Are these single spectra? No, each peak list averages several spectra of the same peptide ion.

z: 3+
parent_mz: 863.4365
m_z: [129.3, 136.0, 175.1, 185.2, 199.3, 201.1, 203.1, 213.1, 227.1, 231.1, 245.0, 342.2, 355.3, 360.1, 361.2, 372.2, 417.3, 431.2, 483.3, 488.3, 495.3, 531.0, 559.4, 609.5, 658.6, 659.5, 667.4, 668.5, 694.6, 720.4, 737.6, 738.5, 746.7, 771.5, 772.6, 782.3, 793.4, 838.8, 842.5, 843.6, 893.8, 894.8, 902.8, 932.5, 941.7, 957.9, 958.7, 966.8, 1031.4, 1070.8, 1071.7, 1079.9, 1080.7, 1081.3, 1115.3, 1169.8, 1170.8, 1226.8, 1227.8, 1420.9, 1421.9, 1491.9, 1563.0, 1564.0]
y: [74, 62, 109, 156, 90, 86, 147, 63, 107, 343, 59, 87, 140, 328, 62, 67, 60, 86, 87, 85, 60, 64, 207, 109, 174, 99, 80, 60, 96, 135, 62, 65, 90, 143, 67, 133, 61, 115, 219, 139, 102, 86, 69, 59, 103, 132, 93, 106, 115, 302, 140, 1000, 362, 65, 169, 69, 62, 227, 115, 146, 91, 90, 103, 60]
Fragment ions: 175.1 = y1, 203.1 = a2, 213.1 = b2-H2O, 231.1 = b2, 342.2 = b3-H2O, 360.1 = b3, 361.2 = b3 13C, 417.3 = y3, 431.2 = b4, 488.3 = y4, 559.4 = y5, 658.6 = y6, 659.5 = y6 13C, 720.4 = y21³⁺, 737.6 = y15-H2O²⁺, 746.7 = y15²⁺, 771.5 = y7, 772.6 = y7 13C, 782.3 = y16²⁺, 838.8 = y17²⁺, 842.5 = y8, 843.6 = y8 13C, 893.8 = y18-H2O²⁺, 902.8 = y18²⁺, 941.7 = y9, 966.8 = y19²⁺, 1031.4 = y20²⁺, 1070.8 = y10, 1071.7 = y10 13C, 1079.9 = y21²⁺, 1115.3 = y22²⁺, 1169.8 = y11, 1170.8 = y11 13C, 1226.8 = y12, 1227.8 = y12 13C, 1420.9 = y14, 1421.9 = y14 13C, 1491.9 = y15, 1563.0 = y16, 1564.0 = y16 13C
Sequences that fit:
#1 DDEAPEQQLAAGHGVEVALVAALER | 0.99
Modified residues: none
Calculated mass: 2587.2878 Da
Matched intensity: 72%

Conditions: The sample under study is from Zea mays. The spectra were recorded with HCD fragmentation. Fragment tolerance: 0.5 m/z.